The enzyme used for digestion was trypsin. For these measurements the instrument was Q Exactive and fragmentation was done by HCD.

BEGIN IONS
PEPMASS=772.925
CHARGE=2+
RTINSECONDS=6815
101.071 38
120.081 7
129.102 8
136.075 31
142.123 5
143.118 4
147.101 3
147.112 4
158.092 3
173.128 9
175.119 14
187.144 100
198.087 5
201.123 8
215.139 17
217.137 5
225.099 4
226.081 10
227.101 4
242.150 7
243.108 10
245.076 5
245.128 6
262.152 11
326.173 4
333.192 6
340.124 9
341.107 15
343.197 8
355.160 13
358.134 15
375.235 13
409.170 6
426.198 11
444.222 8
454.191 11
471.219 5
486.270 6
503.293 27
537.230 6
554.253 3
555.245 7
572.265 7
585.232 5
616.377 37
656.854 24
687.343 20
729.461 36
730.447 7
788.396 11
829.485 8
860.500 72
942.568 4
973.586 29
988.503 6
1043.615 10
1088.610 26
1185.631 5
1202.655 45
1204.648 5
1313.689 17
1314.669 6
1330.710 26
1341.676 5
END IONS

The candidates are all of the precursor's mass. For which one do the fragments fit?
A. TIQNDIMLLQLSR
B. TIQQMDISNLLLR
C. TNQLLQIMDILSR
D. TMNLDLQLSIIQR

Option A, TIQNDIMLLQLSR. In terms of matched b and y ions, the counts are 14 for A, 5 for B, 4 for C and 3 for D.

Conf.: 99%
Matched peaks: [(101.071, "immonium Q"), (158.092, "y1-NH3"), (173.128, "int LS-CO"), (175.119, "y1"), (187.144, "a2"), (201.123, "int LS"), (215.139, "b2"), (242.150, "int IQ"), (243.108, "int QN"), (262.152, "y2"), (326.173, "b3-NH3"), (343.197, "b3"), (358.134, "int QND"), (375.235, "y3"), (471.219, "int IQND"), (486.270, "y4-NH3"), (503.293, "y4"), (554.253, "b5-H2O"), (555.245, "b5-NH3"), (572.265, "b5"), (616.377, "y5"), (656.854, "y11-H2O²⁺"), (729.461, "y6"), (860.500, "y7"), (973.586, "y8"), (1088.610, "y9"), (1185.631, "y10-NH3"), (1202.655, "y10"), (1313.689, "y11-NH3"), (1330.710, "y11")]